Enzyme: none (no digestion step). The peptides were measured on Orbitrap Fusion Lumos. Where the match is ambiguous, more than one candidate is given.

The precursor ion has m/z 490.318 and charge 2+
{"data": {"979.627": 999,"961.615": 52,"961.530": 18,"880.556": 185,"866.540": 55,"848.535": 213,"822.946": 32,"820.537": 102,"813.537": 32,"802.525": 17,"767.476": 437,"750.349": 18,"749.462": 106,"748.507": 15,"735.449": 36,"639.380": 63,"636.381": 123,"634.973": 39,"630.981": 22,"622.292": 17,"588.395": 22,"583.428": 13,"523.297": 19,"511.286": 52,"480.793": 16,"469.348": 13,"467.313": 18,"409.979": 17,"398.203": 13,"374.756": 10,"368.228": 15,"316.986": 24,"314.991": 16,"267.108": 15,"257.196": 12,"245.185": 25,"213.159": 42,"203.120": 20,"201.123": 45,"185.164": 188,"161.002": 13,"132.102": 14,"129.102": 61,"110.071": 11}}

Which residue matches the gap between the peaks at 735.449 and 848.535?
The distance between the peaks is 113.086, which fits the residue mass of leucine or isoleucine (L/I), 113.084.

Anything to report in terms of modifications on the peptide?
No, none to report.

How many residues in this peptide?
8 residues.

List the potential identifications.
VIKKHELL - almost certain, 99%

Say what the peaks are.
979.627 prec, 767.476 y6, 848.535 b7, 185.164 a2, 880.556 y7, 749.462 y6-H2O, 820.537 a7, 639.380 y5, 511.286 y4, 213.159 b2, 735.449 b6, 245.185 y2, 588.395 b5-H2O, 523.297 int. KKHE, 368.228 b6^2, 267.108 int. HE, 132.102 y1, 469.348 b4, 257.196 int. KK, 110.071 H immonium

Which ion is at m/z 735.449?
Ion: b6. m/z: 735.449. Corresponds to the first 6 residues (VIKKHE), charge 1+.

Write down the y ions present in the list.
y1, y2, y4, y5, y6 and y7.

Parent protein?
General transcription factor II-I (GTF2I, P78347), residues 432 to 439.